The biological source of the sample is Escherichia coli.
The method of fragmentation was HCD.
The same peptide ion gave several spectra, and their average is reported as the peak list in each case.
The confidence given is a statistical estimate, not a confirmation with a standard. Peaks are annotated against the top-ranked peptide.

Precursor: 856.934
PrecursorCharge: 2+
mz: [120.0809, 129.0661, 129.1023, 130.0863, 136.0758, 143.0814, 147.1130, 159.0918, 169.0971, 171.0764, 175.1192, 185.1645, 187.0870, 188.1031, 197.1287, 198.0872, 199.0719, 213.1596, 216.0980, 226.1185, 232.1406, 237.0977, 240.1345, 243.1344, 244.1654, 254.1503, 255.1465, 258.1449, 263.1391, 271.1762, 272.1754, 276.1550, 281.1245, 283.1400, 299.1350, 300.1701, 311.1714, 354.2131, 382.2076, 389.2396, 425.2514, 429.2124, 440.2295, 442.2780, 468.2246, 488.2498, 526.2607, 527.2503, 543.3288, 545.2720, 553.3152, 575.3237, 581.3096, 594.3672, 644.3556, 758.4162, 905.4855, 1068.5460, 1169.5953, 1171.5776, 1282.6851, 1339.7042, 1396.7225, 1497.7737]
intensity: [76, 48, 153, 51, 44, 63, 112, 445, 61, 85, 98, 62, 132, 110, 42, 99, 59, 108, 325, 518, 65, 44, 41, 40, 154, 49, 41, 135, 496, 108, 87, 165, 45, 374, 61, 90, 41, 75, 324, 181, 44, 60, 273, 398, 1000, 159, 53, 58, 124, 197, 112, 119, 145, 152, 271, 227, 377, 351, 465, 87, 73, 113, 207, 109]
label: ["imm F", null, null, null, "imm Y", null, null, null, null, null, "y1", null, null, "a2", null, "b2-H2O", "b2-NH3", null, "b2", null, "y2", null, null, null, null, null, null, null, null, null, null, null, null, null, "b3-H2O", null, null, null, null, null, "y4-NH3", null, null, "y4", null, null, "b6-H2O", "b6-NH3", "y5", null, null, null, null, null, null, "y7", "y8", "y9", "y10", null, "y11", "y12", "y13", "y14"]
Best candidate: NTTGGLTYFNTTPLGR
Certainty: very strong
PTMs: none
Chemical formula: C75H117N21O25
Theoretical neutral mass: 1711.8529 Da
Matched intensity: 34%
Bonds covered: 12 of 15
Protein: Argininosuccinate synthase (argG, P0A6E4)